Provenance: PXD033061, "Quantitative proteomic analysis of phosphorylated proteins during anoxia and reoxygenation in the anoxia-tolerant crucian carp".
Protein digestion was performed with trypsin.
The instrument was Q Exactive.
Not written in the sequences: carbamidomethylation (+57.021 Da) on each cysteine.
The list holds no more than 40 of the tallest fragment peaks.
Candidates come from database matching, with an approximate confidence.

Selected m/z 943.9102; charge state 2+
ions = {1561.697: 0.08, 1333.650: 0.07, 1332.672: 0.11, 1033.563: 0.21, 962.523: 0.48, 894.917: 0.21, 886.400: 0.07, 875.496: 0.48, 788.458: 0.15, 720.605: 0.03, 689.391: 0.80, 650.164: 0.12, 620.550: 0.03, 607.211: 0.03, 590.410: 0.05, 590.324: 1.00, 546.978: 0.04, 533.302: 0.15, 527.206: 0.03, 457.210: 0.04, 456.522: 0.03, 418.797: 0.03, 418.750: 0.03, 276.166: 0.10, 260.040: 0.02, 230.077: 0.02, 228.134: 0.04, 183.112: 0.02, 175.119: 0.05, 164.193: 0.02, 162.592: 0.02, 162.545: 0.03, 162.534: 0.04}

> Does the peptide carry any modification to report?
Yes, as follows: phosphorylation on S6.

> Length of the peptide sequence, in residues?
Residue count: 18.

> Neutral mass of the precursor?
Using (m/z − 1.00728) × 2, the mass is 1885.806 Da.

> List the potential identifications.
LNDNDS[+79.9663]DASSVVGGTVTR
Confidence in the match: 99%

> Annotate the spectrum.
175.119 (y(1)); 228.134 (b(2)); 230.077 (int. ND); 276.166 (y(2)); 457.210 (b(4)); 533.302 (y(5)); 590.324 (y(6)); 689.391 (y(7)); 788.458 (y(8)); 875.496 (y(9)); 894.917 (precursor-H3PO4^2+); 962.523 (y(10)); 1033.563 (y(11)); 1561.697 (y(16)-H3PO4)

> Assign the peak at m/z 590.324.
The ion y(6) gives the peak at m/z 590.324; it corresponds to the last 6 residues (GGTVTR), charge 1+.

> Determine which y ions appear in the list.
y1, y2, y5, y6, y7, y8, y9, y10 and y11.

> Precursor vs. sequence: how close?
The m/z calculates to 943.9100, so the error is +0.2 ppm.

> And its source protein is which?
Lamin-A-like (LOC113116092, A0A6P6R2P3, Carassius auratus), residues 428 to 445.